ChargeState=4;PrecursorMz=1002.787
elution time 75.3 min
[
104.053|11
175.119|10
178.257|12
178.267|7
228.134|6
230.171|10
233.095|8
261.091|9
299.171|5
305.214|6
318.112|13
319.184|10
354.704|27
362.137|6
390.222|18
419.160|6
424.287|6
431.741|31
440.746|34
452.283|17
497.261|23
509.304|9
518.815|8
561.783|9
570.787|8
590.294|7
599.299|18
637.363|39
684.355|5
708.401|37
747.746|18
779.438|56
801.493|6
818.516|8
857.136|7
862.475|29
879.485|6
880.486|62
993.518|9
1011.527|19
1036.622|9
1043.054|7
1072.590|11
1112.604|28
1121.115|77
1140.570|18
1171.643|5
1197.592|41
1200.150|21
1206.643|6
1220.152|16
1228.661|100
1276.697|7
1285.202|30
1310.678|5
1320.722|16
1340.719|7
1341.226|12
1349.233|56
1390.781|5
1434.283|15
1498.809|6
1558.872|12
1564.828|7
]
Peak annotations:
1228.661: y21 2+
1121.115: y18 2+
880.486: b6
1349.233: y24 2+
779.438: b5
1197.592: b9
637.363: b3
708.401: b4
1285.202: y22 2+
862.475: b6-H2O
1112.604: y18-NH3 2+
1200.150: y20 2+
1011.527: b7
747.746: y18 3+
1140.570: b8
452.283: b1
1320.722: y23 2+
1220.152: y21-NH3 2+
1434.283: y26 2+
318.112: int MEG
1341.226: y24-NH3 2+ 13C
1558.872: y12
1072.590: y17 2+
104.053: Imm-M
175.119: y1
509.304: b2
261.091: int ME
1036.622: y6
993.518: b7-H2O
818.516: y4
518.815: y6 2+
233.095: int TM
857.136: y22 3+
1340.719: y24-NH3 2+
1276.697: y9-NH3
228.134: int GIG
419.160: int TMEG
362.137: int TME
1498.809: y27 2+
801.493: y4-NH3
305.214: tag ion
424.287: a1
1310.678: b10
1390.781: y10
1171.643: y19 2+
299.171: int GIGA
Leading candidate: [TMTpro]-FGQAATMEGIGAIGGTPPAFNRPAPGAEFAPNK[TMTpro]R via the M+1 peak
Estimated confidence: 0.90
Elemental formula: C167[13C]14H282N46[15N]4O50S; Cleavages seen: 22 of 33; Neutral mass: 4007.119 Da (M+1 peak)

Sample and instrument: Sample from Mus musculus. The sample: material: heart. The protease here was trypsin. Tandem mass spectra were obtained on Orbitrap Fusion Lumos by means of HCD fragmentation.